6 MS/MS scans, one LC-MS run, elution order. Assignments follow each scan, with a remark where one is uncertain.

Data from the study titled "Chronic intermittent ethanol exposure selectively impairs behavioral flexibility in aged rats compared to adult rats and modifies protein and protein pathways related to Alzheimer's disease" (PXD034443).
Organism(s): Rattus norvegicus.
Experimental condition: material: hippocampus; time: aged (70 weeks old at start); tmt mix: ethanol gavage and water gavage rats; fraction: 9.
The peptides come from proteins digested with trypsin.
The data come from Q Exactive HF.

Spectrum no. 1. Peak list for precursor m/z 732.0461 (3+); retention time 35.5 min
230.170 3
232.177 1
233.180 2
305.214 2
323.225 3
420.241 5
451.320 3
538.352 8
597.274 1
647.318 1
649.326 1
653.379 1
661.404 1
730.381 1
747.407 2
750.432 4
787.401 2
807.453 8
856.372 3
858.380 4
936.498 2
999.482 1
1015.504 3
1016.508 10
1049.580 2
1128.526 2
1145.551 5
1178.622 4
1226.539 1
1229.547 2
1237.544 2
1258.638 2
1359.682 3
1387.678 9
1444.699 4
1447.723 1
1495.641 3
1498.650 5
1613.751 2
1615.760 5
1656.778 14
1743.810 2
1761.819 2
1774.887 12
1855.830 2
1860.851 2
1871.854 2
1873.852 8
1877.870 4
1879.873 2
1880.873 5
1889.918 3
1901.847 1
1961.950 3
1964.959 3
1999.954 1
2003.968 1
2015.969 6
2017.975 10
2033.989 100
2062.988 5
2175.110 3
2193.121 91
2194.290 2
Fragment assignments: 451.320 = y1; 538.352 = y2; 653.379 = y3; 750.432 = y4; 807.453 = y5; 936.498 = y6; 1049.580 = y7; 1178.622 = y8; 1447.723 = y11; 1774.887 = y15; 420.241 = b1; 747.407 = b5; 1016.508 = b8; 1145.551 = b9; 1258.638 = b10; 1387.678 = b11; 1444.699 = b12; 1656.778 = b14; 1743.810 = b15; 730.381 = b5-NH3; 787.401 = b6-NH3; 999.482 = b8-NH3; 1128.526 = b9-NH3; 1359.682 = a11; 305.214 = tag ion
Best hit: [TMTpro]-DGGGRGPDELEGPDSK[TMTpro] - 99%
Matched intensity: 26%

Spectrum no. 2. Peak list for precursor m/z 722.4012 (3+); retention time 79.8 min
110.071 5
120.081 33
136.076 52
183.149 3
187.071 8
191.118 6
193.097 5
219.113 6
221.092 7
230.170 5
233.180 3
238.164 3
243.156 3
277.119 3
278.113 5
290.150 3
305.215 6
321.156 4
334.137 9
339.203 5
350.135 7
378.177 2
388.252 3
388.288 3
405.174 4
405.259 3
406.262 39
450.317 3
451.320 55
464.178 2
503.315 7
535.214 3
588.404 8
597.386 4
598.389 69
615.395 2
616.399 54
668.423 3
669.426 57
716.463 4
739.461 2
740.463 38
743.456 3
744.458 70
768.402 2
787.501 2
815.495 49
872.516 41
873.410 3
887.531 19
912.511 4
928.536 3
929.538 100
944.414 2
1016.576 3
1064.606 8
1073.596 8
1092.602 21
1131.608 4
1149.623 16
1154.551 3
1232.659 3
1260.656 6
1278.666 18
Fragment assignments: 451.320 = y1; 598.389 = y2; 669.426 = y3; 740.463 = y4; 887.531 = y5; 1016.576 = y6; 1073.596 = y7; 406.262 = b1; 503.315 = b2; 616.399 = b3; 744.458 = b4; 815.495 = b5; 872.516 = b6; 929.538 = b7; 1092.602 = b8; 1149.623 = b9; 1278.666 = b10; 912.511 = b7-NH3; 1131.608 = b9-H2O; 1260.656 = b10-H2O; 588.404 = a3; 716.463 = a4; 787.501 = a5; 1064.606 = a8; 187.071 = internal GE; 191.118 = internal FA-CO; 193.097 = internal GY-CO; 219.113 = internal FA; 221.092 = internal GY; 277.119 = internal EF; 278.113 = internal GGY; 290.150 = internal FAA; 334.137 = internal GEF; 339.203 = internal PIQ; 350.135 = internal YGE; 405.174 = internal GEFA; 120.081 = Imm-F; 136.076 = Imm-Y; 305.215 = tag ion
Best hit: [TMTpro]-TPIQAGGYGEFAAFK[TMTpro] - 99%
Matched intensity: 92%

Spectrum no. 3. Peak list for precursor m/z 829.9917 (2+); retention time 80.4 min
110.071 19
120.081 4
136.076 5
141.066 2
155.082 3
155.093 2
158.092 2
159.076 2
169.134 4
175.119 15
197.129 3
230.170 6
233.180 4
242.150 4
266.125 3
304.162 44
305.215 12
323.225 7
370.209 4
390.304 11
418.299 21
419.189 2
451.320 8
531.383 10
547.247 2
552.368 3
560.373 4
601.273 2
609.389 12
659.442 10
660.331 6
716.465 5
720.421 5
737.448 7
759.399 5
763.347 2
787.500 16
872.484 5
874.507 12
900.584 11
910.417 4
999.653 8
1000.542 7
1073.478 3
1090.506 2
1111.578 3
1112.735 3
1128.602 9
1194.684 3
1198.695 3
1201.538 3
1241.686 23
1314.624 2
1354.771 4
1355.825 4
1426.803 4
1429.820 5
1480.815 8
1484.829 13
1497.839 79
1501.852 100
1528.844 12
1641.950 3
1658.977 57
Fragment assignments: 175.119 = y1; 304.162 = y2; 419.189 = y3; 547.247 = y4; 660.331 = y5; 759.399 = y6; 872.484 = y7; 1000.542 = y8; 1128.602 = y9; 1241.686 = y10; 418.299 = b1; 531.383 = b2; 659.442 = b3; 787.500 = b4; 900.584 = b5; 999.653 = b6; 1112.735 = b7; 1355.825 = b9; 158.092 = y1-NH3; 1111.578 = y9-NH3; 390.304 = a1; 1658.977 = prec; 370.209 = internal LQQ; 305.215 = tag ion
Best hit: [TMTpro]-ILQQIVLQDER - 99%
Matched intensity: 44%

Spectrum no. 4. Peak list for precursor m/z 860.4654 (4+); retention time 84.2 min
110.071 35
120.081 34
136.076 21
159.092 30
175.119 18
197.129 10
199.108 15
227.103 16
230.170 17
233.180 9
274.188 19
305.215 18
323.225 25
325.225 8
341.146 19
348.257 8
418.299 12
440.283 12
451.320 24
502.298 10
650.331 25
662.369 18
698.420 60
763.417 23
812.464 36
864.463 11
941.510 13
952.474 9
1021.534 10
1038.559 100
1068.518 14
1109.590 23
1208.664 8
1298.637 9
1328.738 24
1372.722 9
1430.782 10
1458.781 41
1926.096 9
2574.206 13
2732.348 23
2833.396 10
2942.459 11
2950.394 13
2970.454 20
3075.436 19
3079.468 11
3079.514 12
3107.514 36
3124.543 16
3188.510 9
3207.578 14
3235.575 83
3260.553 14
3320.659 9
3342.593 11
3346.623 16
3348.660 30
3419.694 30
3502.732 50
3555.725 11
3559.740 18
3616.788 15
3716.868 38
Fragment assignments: 451.320 = y1; 1926.096 = y11; 650.331 = b3; 763.417 = b4; 864.463 = b5; 110.071 = Imm-H; 120.081 = Imm-F; 159.092 = Imm-W; 305.215 = tag ion
Best hit: [TMTpro]-SEEITTGSAWFSFLESHNK[TMTpro]LDK[TMTpro] - 60%

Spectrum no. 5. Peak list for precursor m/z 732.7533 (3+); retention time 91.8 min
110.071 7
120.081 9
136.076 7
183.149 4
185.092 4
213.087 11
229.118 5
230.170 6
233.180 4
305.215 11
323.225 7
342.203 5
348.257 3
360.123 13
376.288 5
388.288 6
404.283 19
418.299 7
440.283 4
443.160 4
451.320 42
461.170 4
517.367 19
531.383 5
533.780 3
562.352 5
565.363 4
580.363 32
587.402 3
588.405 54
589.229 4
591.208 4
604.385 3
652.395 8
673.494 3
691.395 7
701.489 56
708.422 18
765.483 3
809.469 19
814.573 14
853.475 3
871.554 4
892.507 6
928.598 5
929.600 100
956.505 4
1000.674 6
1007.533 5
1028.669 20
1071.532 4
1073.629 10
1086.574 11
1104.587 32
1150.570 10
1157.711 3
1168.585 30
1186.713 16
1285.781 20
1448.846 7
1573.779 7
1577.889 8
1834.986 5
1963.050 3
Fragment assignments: 451.320 = y1; 580.363 = y2; 708.422 = y3; 809.469 = y4; 956.505 = y5; 1071.532 = y6; 1168.585 = y7; 404.283 = b1; 517.367 = b2; 588.405 = b3; 701.489 = b4; 814.573 = b5; 929.600 = b6; 1028.669 = b7; 562.352 = y2-H2O; 691.395 = y3-NH3; 892.507 = y5-CH4SO; 1007.533 = y6-CH4SO; 1104.587 = y7-CH4SO; 1150.570 = y7-H2O; 376.288 = a1; 673.494 = a4; 1000.674 = a7; 185.092 = internal PD-CO; 213.087 = internal PD; 229.118 = internal LD; 342.203 = internal LLD; 360.123 = internal PDM[Oxidation]; 461.170 = internal PDM[Oxidation]T; 589.229 = internal PDM[Oxidation]TQ; 305.215 = tag ion
Best hit: [TMTpro]-VLALLDVPDM[Oxidation]TQEK[TMTpro] - 99%
Matched intensity: 73%

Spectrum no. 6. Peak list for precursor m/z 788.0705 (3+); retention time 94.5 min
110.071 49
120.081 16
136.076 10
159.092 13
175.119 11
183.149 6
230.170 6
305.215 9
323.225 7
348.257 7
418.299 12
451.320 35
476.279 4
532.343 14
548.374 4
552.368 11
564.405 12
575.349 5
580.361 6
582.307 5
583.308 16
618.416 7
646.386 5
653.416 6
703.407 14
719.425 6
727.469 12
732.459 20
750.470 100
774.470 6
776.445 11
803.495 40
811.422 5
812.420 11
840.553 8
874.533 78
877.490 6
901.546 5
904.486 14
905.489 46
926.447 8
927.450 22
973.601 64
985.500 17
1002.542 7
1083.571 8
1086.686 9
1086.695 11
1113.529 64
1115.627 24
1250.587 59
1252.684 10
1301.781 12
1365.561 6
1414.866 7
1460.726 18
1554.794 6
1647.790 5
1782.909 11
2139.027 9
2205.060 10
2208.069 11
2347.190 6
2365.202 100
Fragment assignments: 175.119 = y1; 582.307 = y4; 418.299 = b1; 532.343 = b2; 904.486 = b5; 110.071 = Imm-H; 136.076 = Imm-Y; 159.092 = Imm-W; 305.215 = tag ion
Best hit: [TMTpro]-LNWGEPIHWDLDMYIR - 90%
Matched intensity: 12%